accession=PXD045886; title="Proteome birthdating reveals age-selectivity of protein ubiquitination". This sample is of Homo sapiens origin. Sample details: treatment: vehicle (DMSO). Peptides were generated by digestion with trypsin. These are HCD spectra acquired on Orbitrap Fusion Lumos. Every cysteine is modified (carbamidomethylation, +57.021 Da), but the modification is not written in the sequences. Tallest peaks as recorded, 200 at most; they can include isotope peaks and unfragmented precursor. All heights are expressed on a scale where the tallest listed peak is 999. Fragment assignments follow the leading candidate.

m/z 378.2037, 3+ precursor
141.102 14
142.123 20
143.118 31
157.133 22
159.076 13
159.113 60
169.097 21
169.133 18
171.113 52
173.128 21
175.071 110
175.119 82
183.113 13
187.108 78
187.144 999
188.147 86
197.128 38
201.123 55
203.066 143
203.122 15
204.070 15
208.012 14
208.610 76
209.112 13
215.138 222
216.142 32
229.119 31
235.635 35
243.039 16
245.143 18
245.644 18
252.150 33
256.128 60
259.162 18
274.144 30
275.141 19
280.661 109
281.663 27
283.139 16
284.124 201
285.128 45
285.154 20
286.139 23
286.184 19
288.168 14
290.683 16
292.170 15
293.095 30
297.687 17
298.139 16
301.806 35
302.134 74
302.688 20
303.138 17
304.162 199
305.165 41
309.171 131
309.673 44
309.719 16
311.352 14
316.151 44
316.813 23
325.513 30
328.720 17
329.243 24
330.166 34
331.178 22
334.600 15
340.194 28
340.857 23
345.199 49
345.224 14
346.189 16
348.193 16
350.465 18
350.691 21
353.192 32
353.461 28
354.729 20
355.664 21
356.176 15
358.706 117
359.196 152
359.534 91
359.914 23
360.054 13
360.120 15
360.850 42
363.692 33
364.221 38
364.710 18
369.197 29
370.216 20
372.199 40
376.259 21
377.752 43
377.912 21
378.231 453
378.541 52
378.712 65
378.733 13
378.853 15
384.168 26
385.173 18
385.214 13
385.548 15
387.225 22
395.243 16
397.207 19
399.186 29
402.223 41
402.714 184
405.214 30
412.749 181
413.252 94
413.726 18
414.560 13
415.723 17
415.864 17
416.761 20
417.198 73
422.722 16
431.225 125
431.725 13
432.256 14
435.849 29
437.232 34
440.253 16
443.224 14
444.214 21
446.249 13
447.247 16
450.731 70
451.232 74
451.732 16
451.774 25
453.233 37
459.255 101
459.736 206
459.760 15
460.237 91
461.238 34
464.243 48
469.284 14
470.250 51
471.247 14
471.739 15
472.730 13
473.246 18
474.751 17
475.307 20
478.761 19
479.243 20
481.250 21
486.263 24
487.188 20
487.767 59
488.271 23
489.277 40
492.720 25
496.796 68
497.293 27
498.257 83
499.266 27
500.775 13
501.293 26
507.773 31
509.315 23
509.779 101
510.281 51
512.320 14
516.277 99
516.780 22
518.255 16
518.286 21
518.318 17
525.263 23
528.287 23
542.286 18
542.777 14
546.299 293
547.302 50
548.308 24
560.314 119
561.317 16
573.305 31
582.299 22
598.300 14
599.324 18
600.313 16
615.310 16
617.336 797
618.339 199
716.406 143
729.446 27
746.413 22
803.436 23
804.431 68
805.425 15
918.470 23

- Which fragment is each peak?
  175.119 [y1], 304.162 [y2], 546.299 [y3], 617.336 [y4], 309.171 [y4^2+], 716.406 [y5], 358.706 [y5^2+], 803.436 [y6], 402.223 [y6^2+], 918.470 [y7], 459.736 [y7^2+], 516.277 [y8^2+], 215.138 [b2], 330.166 [b3], 417.198 [b4], 528.287 [y3-H2O], 599.324 [y4-H2O], 600.313 [y4-NH3], 450.731 [y7-H2O^2+], 197.128 [b2-H2O], 399.186 [b4-H2O], 498.257 [b5-H2O], 187.144 [a2], 372.199 [precursor-H2O^3+], 143.118 [int(VA-CO)], 159.113 [int(SV-CO)], 169.097 [int(SV-H2O)], 171.113 [int(VA)], 175.071 [int(DS-CO)], 187.108 [int(SV)], 201.123 [int(LD-CO)], 203.066 [int(DS)], 229.119 [int(LD)], 284.124 [int(DSV-H2O)], 298.139 [int(LDS-H2O)], 302.134 [int(DSV)], 316.151 [int(LDS)], 413.252 [int(VAK(gg))], 443.224 [int(AK(gg)E)], 188.147 [a2 M+1], 204.070 [int(DS) M+1], 216.142 [b2 M+1], 285.128 [int(DSV-H2O) M+1], 303.138 [int(DSV) M+1], 305.165 [y2 M+1], 309.673 [y4^2+ M+1], 451.232 [y7-H2O^2+ M+1], 451.732 [y7-H2O^2+ M+2], 460.237 [y7^2+ M+1], 516.780 [y8^2+ M+1], 547.302 [y3 M+1], 548.308 [y3 M+2], 618.339 [y4 M+1]

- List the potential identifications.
  TLDSVAK(gg)ER
Confidence in the match: secure

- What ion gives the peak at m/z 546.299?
  The ion at m/z 546.299 is y3, corresponding to the last 3 residues (KER), charge 1+.

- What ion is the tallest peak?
  m/z 187.144 is a2: the first 2 residues (TL), charge 1+, minus CO.